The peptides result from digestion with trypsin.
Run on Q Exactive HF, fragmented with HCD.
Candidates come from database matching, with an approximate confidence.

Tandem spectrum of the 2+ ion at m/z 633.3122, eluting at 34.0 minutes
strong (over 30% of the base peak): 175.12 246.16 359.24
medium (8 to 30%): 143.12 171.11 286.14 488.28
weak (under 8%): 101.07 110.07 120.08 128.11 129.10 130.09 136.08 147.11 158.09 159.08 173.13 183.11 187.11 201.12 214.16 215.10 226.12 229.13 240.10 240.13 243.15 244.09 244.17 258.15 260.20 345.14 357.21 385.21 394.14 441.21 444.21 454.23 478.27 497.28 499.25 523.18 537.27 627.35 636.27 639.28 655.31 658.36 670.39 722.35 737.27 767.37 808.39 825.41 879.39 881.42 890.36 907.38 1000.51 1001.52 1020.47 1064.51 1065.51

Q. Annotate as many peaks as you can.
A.
y1: 175.12
y2: 246.16
y3: 359.24
y4: 488.28
y5: 639.28
y6: 767.37
y7: 881.42
y7++: 441.21
b2: 171.11
b3: 286.14
b4: 385.21
b5: 499.25
b6: 627.35
b8: 907.38
b9: 1020.47
y1-NH3: 158.09
y2-NH3: 229.13
b8-NH3: 890.36
a2: 143.12
a3: 258.15
a4: 357.21
a8: 879.39
internal-DV-CO: 187.11
internal-DV: 215.10
internal-NK: 243.15
internal-NKC(triox): 394.14
internal-NKC(triox)E: 523.18

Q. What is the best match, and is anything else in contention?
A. GLDVNKC(triox)EIAR 90%